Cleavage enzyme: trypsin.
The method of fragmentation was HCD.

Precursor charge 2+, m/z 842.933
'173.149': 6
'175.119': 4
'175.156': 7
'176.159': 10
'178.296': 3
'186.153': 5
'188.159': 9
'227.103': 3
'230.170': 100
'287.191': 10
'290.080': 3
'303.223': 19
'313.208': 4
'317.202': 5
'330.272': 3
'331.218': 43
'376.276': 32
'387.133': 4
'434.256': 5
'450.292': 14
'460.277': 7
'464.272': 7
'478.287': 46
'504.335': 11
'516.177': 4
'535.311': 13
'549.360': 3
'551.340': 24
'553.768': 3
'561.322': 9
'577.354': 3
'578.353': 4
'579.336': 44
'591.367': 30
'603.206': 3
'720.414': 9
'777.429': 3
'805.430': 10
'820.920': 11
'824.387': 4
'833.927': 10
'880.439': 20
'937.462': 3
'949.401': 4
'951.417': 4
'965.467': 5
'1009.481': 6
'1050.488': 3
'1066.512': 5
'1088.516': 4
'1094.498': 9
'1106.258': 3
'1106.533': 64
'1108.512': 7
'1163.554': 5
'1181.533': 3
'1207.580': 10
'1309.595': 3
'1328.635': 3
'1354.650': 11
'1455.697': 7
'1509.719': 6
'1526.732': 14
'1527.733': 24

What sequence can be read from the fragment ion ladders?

With m/z 842.933 and charge 2+, the precursor has a neutral mass of 1683.851 Da.

y series, read from the C-terminus, starting from water plus a proton (19.018):
y1 376.276: +357.258 = K(+229.16)
y2 504.335: +128.059 = Q
y3 591.367: +87.032 = S
y4 720.414: +129.047 = E
y5 880.439: +160.025 = C(+57.02)
y6 1009.481: +129.042 = E
y7 1106.533: +97.052 = P
y8 1207.580: +101.047 = T
y9 1354.650: +147.070 = F
The gap from the last y ion to the whole peptide (MH+) is 330.21, which corresponds to T with the terminal +229.16

b ladder as read from the N-terminus, with a proton (1.007) as the base:
b1 331.218: +330.211 = T with the terminal +229.16
b2 478.287: +147.069 = F
b3 579.336: +101.049 = T
b5 805.430: +226.094 = a gap that could be E + P
b6 965.467: +160.037 = C(+57.02)
b7 1094.498: +129.031 = E
b8 1181.533: +87.035 = S
b9 1309.595: +128.062 = Q
From the last b ion to the whole peptide (MH+ - H2O): 357.25 = K(+229.16)

The matched peptide is [TMT6plex]-TFTPEC[Carbamidomethyl]ESQK[TMT6plex], calculated mass 1683.854 Da.

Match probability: 99%
What each peak is: 227.10 -> internal PE; 230.17 -> intact tag; 290.08 -> internal EC[Carbamidomethyl]; 303.22 -> a1; 331.22 -> b1; 376.28 -> y1; 387.13 -> internal PEC[Carbamidomethyl]; 450.29 -> a2; 460.28 -> b2-H2O; 478.29 -> b2; 504.34 -> y2; 516.18 -> internal PEC[Carbamidomethyl]E; 551.34 -> a3; 553.77 -> y7++; 561.32 -> b3-H2O; 579.34 -> b3; 591.37 -> y3; 603.21 -> internal PEC[Carbamidomethyl]ES; 720.41 -> y4; 777.43 -> a5; 805.43 -> b5; 833.93 -> precursor-H2O++; 880.44 -> y5; 937.46 -> a6; 965.47 -> b6; 1009.48 -> y6; 1066.51 -> a7; 1088.52 -> y7-H2O; 1094.50 -> b7; 1106.53 -> y7; 1181.53 -> b8; 1207.58 -> y8; 1309.60 -> b9; 1354.65 -> y9